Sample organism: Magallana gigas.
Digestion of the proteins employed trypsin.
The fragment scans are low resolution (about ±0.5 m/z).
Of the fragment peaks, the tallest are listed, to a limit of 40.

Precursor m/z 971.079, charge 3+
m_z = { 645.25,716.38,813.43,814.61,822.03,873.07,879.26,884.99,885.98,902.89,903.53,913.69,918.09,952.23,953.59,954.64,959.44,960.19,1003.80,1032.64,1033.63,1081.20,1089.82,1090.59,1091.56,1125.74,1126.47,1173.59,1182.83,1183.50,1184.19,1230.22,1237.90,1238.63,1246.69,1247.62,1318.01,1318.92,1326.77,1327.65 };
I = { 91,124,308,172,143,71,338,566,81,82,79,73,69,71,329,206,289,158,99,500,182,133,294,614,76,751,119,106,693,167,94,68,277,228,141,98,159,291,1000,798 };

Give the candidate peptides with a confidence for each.
C[+57.0215]VC[+57.0215]QNADGTTYFQEHEGTPGVSYYK
Posterior probability: 99%

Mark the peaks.
b5-NH3 (645.25), y6 (716.38), y7 (813.43), y7 M+1 (814.61), y23 3+ (884.99), y15 2+ (902.89), y24 3+ (918.09), y16 2+ (953.59), y17 2+ (1003.80), y18 2+ (1032.64), y19-H2O 2+ (1081.20), y20 2+ (1125.74), y21-H2O 2+ (1173.59), y21 2+ (1182.83), y22 2+ (1246.69), y23 2+ (1326.77)

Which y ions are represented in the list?
y6, y7, y15, y16, y17, y18, y20, y21, y22, y23 and y24.

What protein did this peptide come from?
Metabotropic glutamate receptor 3 (CGI_10001665, K1RWX7), residues 2489 to 2513 (shared; other genes: 2).

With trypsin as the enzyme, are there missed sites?
None present.

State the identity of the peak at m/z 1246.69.
Ion: y22 2+. m/z: 1246.69. Corresponds to the last 22 residues (QNADGTTYFQEHEGTPGVSYYK), charge 2+.